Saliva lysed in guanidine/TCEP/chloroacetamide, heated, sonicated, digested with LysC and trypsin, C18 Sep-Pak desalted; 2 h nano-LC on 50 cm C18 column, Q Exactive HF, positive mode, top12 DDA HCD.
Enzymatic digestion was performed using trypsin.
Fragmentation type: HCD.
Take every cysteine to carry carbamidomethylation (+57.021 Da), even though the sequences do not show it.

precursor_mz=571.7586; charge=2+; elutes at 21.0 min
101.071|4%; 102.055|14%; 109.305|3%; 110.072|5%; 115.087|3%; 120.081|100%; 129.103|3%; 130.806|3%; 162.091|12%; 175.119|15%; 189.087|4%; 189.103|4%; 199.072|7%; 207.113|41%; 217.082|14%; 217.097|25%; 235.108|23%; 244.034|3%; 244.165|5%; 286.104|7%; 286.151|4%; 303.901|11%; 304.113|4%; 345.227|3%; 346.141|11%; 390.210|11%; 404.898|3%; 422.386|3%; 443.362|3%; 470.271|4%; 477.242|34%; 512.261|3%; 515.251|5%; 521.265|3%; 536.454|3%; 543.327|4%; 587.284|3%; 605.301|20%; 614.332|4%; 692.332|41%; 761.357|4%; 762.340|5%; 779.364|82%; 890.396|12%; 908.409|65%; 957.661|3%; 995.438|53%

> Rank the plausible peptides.
FSQ(+0.98)SSQSSQR
Confidence: 99%

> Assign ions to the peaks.
175.119 = y1 +R, 390.210 = y3 +SQ, 477.242 = y4 +S, 605.301 = y5 +Q, 692.332 = y6 +S, 779.364 = y7 +S, 908.409 = y8 +Q(+0.98), 995.438 = y9 +S, 235.108 = b2 +FS, 286.151 = y2-NH3, 587.284 = y5-H2O, 761.357 = y7-H2O, 762.340 = y7-NH3, 890.396 = y8-H2O, 217.097 = b2-H2O, 346.141 = b3-H2O, 207.113 = a2, 189.087 = internal SQ(+0.98)-CO, 199.072 = internal SQ(+0.98)-H2O, 217.082 = internal SQ(+0.98), 286.104 = internal SQ(+0.98)S-H2O, 304.113 = internal SQ(+0.98)S, 101.071 = imm(Q), 120.081 = imm(F)

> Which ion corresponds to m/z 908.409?
The ion y8 accounts for m/z 908.409: the last 8 residues (QSSQSSQR), charge 1+.